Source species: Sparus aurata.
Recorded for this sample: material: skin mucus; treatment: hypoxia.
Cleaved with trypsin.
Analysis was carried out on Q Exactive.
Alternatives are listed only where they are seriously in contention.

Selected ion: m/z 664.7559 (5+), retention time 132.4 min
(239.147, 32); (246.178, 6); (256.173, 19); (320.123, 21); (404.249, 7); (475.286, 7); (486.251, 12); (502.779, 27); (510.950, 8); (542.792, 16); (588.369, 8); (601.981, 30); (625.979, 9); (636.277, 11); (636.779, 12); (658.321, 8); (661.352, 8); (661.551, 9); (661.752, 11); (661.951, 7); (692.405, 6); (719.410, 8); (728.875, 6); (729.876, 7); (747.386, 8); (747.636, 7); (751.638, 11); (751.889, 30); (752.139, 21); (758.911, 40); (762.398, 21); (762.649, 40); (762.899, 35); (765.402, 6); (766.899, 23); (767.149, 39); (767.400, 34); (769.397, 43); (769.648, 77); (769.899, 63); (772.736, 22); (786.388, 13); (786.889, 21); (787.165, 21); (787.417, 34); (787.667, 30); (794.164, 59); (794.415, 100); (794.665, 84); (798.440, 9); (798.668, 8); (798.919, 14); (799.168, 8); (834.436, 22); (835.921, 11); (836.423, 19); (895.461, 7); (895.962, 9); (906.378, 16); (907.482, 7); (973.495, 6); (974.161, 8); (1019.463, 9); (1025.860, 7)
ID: VRPPLEQSRPLQDSADRLQEMREIASAVK [probable, 90%]
Calculated mass: 3318.7467 Da; Matched intensity: 20%; Bonds covered: 9 of 28; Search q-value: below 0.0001; Source protein: Periplakin (PPL, A0A671V0I1); Location: 529-557; Neutral mass: 3318.743 Da; Order taken from the database: V1-R2, P3-E6, Q7-D13, S14-D16, R17-E20, M21-E23, S26-A27, V28-K29
Peak labels:
239.147 → b2-17
246.178 → y2
256.173 → b2
404.249 → y4
475.286 → y5
502.779 → y9^2+
510.950 → y13^3+
588.369 → y6
601.981 → y16^3+
661.352 → p-17^5+
661.551 → p-17^5+ M+1
661.752 → p-17^5+ M+2
661.951 → p-17^5+ M+3
692.405 → b6
758.911 → b13^2+
772.736 → b20^3+
895.461 → b16^2+
895.962 → b16^2+ M+1